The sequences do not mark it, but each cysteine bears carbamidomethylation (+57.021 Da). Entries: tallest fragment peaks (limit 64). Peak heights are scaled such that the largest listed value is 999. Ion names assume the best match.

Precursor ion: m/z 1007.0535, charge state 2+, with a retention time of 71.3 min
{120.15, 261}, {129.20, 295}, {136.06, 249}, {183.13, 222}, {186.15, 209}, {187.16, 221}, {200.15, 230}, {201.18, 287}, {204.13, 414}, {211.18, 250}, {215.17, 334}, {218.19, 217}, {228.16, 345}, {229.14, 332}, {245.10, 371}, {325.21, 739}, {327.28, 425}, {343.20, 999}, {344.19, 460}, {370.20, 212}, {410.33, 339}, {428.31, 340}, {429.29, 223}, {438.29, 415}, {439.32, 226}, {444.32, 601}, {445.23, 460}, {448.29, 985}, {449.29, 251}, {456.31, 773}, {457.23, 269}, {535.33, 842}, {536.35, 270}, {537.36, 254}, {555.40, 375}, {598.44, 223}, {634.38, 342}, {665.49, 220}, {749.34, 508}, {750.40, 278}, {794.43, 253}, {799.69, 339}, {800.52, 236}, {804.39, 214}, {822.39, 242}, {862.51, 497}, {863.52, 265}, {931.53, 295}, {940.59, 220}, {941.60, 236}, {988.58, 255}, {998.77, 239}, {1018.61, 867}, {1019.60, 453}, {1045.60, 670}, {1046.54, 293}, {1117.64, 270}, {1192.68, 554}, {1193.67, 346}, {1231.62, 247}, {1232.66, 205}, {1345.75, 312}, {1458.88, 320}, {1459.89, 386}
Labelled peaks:
y2 +GK: 204.13
y4 +PF: 448.29
y5 +S: 535.33
y6 +V: 634.38
y7 +D: 749.34
y8 +I: 862.51
y10 +GV: 1018.61
y11 +V: 1117.64
y12 +N: 1231.62
y13 +N: 1345.75
y14 +L: 1458.88
b3 +EVN: 343.20
b4 +L: 456.31
b5 +V: 555.40
y1-H2O: 129.20
y2-H2O: 186.15
y2-NH3: 187.16
b2-H2O: 211.18
b3-H2O: 325.21
b4-H2O: 438.29
a2: 201.18
a4: 428.31
immonium F: 120.15
y4 iso1: 449.29
b4 iso1: 457.23
y5 iso1: 536.35
y7 iso1: 750.40
y8 iso1: 863.52
y10 iso1: 1019.60
y12 iso1: 1232.66
Putative peptide: EVNLVLNNVGVIDVSPFGK
Conf.: high
Mods: none | Theoretical neutral mass: 2012.0942 Da | Matched intensity: 54% | Bonds covered: 13 of 18 | Taxon: Exaiptasia diaphana | Observed mass: 2012.092 Da | Order not shown by the fragments: E1-N3, G10-V11, P16-F17, G18-K19

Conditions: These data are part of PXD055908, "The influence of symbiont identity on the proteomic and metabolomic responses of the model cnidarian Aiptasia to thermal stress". Sampled organism(s): Exaiptasia diaphana. Conditions of this sample: material: host tissue fraction (symbionts removed). Digested with trypsin. Instrument used: Orbitrap Fusion Lumos. Fragmentation used: HCD. Low-resolution MS/MS; allow 0.5 m/z on fragment masses.